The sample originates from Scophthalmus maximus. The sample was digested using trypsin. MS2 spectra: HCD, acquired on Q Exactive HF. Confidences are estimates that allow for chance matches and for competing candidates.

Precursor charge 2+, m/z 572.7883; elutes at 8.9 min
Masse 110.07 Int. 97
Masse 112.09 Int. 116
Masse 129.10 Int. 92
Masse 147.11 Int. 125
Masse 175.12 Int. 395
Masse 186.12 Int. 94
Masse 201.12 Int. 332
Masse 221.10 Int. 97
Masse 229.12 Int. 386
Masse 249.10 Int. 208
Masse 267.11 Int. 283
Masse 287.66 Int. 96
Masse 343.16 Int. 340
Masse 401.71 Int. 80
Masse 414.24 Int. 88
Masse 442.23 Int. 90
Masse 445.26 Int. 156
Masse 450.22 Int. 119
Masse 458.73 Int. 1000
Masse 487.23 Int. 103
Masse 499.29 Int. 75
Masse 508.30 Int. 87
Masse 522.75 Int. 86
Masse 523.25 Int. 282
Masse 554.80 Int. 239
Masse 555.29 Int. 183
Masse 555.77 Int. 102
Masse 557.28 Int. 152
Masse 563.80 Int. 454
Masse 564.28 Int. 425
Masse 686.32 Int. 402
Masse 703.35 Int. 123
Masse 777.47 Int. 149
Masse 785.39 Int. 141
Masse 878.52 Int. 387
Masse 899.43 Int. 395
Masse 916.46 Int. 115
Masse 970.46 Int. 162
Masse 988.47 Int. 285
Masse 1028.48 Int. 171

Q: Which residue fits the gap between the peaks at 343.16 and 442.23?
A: The two peaks differ by 99.07; this matches valine (V), residue mass 99.07.

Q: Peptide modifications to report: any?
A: No, none.

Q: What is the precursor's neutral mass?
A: Take the m/z, subtract 1.00728, multiply what remains by 2, and you get 1143.562 Da.

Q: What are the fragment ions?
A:
| m/z | ion |
|---|---|
| 175.12 | y_1 |
| 445.26 | y_3 |
| 287.66 | y_4++ |
| 703.35 | y_5 |
| 401.71 | y_6++ |
| 916.46 | y_7 |
| 458.73 | y_7++ |
| 523.25 | y_8++ |
| 229.12 | b_2 |
| 343.16 | b_3 |
| 442.23 | b_4 |
| 970.46 | b_8 |
| 557.28 | y_4-NH3 |
| 686.32 | y_5-NH3 |
| 785.39 | y_6-NH3 |
| 899.43 | y_7-NH3 |
| 450.22 | y_7-NH3++ |
| 1028.48 | y_8-NH3 |
| 201.12 | a_2 |
| 414.24 | a_4 |
| 564.28 | p-NH3++ |
| 112.09 | imm. R-NH3 |

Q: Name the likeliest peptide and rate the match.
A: VENVEENRR
Assignment confidence: 99%

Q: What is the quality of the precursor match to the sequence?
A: With a calculated m/z of 572.7889, the error comes to -1.0 ppm.

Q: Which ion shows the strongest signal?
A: You are looking at y_7++ at m/z 458.73, which corresponds to the last 7 residues (NVEENRR), charge 2+.

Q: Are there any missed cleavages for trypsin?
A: 1 found, after R8.